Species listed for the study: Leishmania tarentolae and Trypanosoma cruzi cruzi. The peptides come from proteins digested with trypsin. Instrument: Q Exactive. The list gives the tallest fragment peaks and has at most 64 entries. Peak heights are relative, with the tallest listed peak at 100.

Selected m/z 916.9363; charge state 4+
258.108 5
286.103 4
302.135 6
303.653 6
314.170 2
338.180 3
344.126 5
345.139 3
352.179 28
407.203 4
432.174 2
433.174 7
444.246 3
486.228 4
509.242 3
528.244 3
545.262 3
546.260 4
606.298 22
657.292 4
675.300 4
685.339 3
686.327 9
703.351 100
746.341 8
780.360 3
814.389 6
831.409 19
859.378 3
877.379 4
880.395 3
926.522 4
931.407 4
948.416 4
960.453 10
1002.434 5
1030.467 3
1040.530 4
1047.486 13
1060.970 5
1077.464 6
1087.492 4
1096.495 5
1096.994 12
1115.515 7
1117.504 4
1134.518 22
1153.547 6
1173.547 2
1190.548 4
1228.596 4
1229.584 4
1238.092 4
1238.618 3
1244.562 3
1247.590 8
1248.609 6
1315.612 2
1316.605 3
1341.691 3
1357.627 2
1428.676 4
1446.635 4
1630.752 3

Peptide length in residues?
33 residues long.

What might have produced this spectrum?
MTEALEAMAELGMEQAREEALLLSSEQPPGNYR 99%

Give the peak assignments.
ion	m/z
y6	703.351
y6(2+)	352.179
y5	606.298
y10	1134.518
y7	831.409
y9	1047.486
b20(2+) M+1	1096.994
y8	960.453
y6-NH3	686.327
y11	1247.590
b7	746.341
b4	433.174
y7-NH3	814.389
y5(2+)	303.653
b10	1077.464
internal TEA	302.135
b20(2+)	1096.495
internal EQ	258.108
b3-H2O	344.126
b19(2+)	1060.970
y11-H2O	1229.584
b11	1190.548
b9	948.416
b8	877.379
b6	675.300
b6-H2O	657.292
b5	546.260
internal AREE	486.228
y22(2+)	1238.092
internal SEQ	345.139
y4	509.242
y9-NH3	1030.467
y2	338.180
b5-H2O	528.244
internal SSEQ	432.174
internal EAL	314.170